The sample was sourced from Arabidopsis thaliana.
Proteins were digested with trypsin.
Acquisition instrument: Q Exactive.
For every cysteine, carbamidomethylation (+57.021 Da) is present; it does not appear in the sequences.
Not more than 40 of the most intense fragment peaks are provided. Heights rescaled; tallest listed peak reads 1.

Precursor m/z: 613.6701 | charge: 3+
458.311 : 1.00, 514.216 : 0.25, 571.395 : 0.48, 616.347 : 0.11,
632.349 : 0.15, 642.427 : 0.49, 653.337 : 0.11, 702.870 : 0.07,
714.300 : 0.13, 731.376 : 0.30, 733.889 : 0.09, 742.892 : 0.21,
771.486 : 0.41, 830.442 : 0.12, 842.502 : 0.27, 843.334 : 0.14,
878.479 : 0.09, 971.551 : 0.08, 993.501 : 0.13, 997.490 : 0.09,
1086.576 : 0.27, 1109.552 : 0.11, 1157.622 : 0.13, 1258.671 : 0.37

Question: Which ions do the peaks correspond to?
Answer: 458.311 = y4, 642.427 = y6, 571.395 = y5, 771.486 = y7, 1258.671 = y12, 842.502 = y8, 1086.576 = y10, 514.216 = PETAD internal, 742.892 = y14^2, 1157.622 = y11, 733.889 = y14-H2O^2, 997.490 = b10, 971.551 = y9

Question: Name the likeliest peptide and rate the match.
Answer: ALGIPETADEAEALGIIR (0.99)

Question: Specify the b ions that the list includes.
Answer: b10.

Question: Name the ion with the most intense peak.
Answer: That peak, m/z 458.311, is y4: the last 4 residues (GIIR), charge 1+.